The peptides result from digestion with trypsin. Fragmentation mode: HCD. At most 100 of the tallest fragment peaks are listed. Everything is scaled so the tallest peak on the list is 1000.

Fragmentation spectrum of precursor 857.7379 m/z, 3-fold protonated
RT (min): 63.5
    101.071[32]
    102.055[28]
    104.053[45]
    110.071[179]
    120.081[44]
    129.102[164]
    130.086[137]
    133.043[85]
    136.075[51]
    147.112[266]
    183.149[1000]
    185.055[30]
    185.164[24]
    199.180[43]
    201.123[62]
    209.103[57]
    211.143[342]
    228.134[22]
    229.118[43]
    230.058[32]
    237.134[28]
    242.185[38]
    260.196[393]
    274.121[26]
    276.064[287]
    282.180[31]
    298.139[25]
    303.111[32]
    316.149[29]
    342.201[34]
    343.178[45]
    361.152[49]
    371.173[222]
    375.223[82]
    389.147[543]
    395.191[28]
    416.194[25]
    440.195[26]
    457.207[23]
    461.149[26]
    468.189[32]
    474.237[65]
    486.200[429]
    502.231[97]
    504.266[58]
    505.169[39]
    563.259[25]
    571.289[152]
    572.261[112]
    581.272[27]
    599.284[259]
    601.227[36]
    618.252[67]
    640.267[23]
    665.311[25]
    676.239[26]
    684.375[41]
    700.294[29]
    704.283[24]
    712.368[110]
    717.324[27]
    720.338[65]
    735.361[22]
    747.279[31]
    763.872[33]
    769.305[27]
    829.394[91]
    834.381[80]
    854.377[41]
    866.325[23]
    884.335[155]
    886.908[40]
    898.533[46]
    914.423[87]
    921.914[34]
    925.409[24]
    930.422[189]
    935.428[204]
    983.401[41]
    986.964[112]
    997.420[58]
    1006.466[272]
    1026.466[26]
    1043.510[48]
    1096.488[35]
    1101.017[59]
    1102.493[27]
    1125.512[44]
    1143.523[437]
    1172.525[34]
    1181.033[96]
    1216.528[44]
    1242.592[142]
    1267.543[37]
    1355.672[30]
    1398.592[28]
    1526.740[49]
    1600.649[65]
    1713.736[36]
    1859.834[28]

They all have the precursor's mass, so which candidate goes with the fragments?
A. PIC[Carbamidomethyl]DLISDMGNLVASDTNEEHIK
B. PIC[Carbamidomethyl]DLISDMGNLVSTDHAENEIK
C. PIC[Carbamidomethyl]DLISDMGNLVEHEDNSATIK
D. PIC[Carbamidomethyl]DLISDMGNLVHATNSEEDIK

Candidate D. Matches (b and y ions) = 25 for A, 25 for B, 25 for C and 31 for D.

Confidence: secure
Identified fragments: 102.06 E immonium, 104.05 M immonium, 110.07 H immonium, 129.10 y_1-H2O, 130.09 y_1-NH3, 133.04 C(cam) immonium, 147.11 y_1, 183.15 a_2, 201.12 int(IS), 209.10 int(HA), 211.14 b_2, 228.13 int(NL), 229.12 int(DL), 237.13 int(VH), 242.19 y_2-H2O, 260.20 y_2, 274.12 int(IC[Carbamidomethyl]), 276.06 int(C[Carbamidomethyl]D), 298.14 int(ISD-H2O), 303.11 int(MGN), 316.15 int(ISD), 342.20 int(DLI), 343.18 a_3, 371.17 b_3, 375.22 y_3, 389.15 int(IC[Carbamidomethyl]D), 416.19 int(MGNL), 461.15 int(SEED), 468.19 b_4-H2O, 486.20 b_4, 502.23 int(IC[Carbamidomethyl]DL), 504.27 y_4, 563.26 y_10-H2O²⁺, 571.29 a_5, 572.26 y_10²⁺, 581.27 b_5-H2O, 599.28 b_5, 684.38 a_6, 712.37 b_6, 720.34 y_6, 735.36 y_13²⁺, 763.87 y_14²⁺, 829.39 y_15²⁺, 834.38 y_7, 886.91 y_16²⁺, 914.42 b_8, 921.91 y_17-NH3²⁺, 930.42 y_17²⁺, 935.43 y_8, 986.96 y_18²⁺, 1006.47 y_9, 1043.51 y_19²⁺, 1101.02 y_20²⁺, 1102.49 b_10, 1125.51 y_10-H2O, 1143.52 y_10, 1172.53 y_21-NH3²⁺, 1181.03 y_21²⁺, 1216.53 b_11, 1242.59 y_11, 1355.67 y_12, 1526.74 y_14, 1859.83 y_17